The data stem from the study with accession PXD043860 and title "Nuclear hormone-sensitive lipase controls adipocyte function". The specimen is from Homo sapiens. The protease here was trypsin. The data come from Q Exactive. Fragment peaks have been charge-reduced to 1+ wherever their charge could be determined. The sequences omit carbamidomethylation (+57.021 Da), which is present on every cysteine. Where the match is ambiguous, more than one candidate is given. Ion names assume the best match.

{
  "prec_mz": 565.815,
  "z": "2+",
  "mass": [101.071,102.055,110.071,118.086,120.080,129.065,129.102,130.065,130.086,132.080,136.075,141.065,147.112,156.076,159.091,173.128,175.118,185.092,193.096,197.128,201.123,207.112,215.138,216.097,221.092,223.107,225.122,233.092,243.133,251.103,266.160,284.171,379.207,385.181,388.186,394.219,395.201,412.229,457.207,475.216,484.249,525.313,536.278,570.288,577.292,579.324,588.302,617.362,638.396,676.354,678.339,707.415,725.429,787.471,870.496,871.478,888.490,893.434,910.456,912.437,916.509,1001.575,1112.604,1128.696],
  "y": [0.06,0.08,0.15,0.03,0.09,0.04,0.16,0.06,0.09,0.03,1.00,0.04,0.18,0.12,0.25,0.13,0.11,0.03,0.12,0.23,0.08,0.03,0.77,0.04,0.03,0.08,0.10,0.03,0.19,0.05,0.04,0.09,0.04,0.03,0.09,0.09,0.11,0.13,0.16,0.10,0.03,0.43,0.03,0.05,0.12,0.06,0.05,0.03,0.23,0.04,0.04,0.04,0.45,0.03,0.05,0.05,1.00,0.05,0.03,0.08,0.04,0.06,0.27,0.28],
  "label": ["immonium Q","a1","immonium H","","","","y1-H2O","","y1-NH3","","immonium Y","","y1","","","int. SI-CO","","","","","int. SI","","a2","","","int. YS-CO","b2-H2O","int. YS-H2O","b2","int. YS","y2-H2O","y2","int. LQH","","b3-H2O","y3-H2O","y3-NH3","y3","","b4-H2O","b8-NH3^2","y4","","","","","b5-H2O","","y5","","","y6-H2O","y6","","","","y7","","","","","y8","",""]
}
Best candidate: ELYSILQHK, 99%
Modified residues: none | Theoretical neutral mass: 1129.6132 Da | Protein: Glycerol-3-phosphate dehydrogenase [NAD(+)], cytoplasmic (GPD1, P21695) | Residues: 305-313 | Taxon: Homo sapiens